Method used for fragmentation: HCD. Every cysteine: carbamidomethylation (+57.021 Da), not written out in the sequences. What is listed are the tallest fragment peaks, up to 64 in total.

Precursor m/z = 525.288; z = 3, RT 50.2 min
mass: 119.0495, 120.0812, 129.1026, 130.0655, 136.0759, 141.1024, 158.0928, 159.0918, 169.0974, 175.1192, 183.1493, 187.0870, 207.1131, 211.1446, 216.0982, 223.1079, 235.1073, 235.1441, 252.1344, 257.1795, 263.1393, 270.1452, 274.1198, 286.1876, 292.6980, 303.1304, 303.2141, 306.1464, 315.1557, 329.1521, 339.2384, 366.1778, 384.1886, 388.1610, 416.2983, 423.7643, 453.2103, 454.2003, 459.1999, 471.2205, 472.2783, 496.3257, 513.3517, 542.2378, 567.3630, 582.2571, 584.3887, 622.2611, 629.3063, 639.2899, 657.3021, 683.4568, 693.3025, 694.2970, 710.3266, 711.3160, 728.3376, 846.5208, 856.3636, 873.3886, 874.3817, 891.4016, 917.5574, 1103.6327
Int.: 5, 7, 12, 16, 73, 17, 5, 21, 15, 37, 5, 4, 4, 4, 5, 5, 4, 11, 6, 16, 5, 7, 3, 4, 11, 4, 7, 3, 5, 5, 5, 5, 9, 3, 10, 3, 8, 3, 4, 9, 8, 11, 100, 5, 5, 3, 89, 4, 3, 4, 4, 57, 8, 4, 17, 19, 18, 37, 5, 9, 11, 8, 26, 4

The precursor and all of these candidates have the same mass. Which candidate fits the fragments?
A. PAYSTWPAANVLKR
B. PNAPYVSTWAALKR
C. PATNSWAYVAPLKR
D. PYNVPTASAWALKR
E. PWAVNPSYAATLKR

The answer is C.

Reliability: 0.99
Fragment matches: 136.0759 Y immonium, 141.1024 a_2, 158.0928 y_1-NH3, 159.0918 W immonium, 169.0974 b_2, 175.1192 y_1, 183.1493 internal PL-CO, 207.1131 internal AY-CO, 211.1446 internal PL, 216.0982 internal TN, 235.1073 internal AY, 235.1441 internal YV-CO, 252.1344 b_3-H2O, 257.1795 y_4^2+, 263.1393 internal YV, 270.1452 b_3, 274.1198 internal SW, 286.1876 y_2-NH3, 292.6980 y_5^2+, 303.1304 internal TNS, 303.2141 y_2, 339.2384 internal PLK, 366.1778 b_4-H2O, 384.1886 b_4, 388.1610 internal NSW, 416.2983 y_3, 423.7643 y_7^2+, 453.2103 b_5-H2O, 459.1999 internal NSWA, 471.2205 b_5, 496.3257 y_4-NH3, 513.3517 y_4, 567.3630 y_5-NH3, 584.3887 y_5, 629.3063 a_6, 639.2899 b_6-H2O, 657.3021 b_6, 683.4568 y_6, 710.3266 b_7-H2O, 711.3160 b_7-NH3, 728.3376 b_7, 846.5208 y_7, 873.3886 b_8-H2O, 874.3817 b_8-NH3, 891.4016 b_8, 917.5574 y_8, 1103.6327 y_9